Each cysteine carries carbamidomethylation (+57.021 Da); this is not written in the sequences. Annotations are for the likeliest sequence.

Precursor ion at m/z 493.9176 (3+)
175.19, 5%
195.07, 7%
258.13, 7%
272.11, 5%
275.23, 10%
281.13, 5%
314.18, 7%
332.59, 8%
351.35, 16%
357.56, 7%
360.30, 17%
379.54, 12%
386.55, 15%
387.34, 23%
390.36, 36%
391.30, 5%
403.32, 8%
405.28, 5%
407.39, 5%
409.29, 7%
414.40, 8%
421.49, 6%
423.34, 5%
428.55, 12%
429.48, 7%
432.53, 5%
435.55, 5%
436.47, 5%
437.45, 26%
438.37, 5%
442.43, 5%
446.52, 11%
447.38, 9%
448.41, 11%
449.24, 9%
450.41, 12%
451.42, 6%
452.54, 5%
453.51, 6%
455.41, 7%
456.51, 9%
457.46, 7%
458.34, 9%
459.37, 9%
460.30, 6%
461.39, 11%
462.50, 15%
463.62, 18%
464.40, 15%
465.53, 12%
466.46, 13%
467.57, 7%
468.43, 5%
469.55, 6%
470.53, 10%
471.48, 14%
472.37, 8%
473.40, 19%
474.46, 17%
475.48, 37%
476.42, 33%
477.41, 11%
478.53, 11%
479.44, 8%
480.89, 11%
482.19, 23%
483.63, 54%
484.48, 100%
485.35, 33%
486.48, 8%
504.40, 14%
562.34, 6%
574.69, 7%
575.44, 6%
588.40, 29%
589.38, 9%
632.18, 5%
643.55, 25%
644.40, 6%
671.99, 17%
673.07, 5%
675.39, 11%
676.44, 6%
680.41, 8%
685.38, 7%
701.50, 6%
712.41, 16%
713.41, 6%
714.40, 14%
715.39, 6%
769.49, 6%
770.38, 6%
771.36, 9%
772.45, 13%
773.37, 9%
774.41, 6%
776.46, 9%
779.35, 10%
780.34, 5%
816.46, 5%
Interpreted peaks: y1 = 175.19, b2 = 195.07, y6(2+) = 351.35, y3 = 360.30, b7(2+) = 390.36, b4 = 403.32, y4 = 473.40, b9(2+) = 504.40, y5 = 588.40, y11(2+) = 643.55, y12(2+) = 671.99, y6 = 701.50, b7 = 779.35, b7+i = 780.34, y7 = 816.46
Proposed sequence: HGHAFNDLDLGKR
Estimated probability: 0.99
Elemental formula: C64H98N22O19
Calculated mass: 1478.7379 Da
Precursor mass error: -4.6 ppm
Share of listed intensity explained: 18%
Backbone bonds with an ion: 9 of 12
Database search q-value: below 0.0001
Measured neutral mass: 1478.731 Da
Order not shown by the fragments: H3-A4, F5-N6, G11-K12

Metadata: Digested with trypsin. Instrument of acquisition: LTQ Orbitrap Velos. MS2 resolution: low (0.5 m/z tolerance).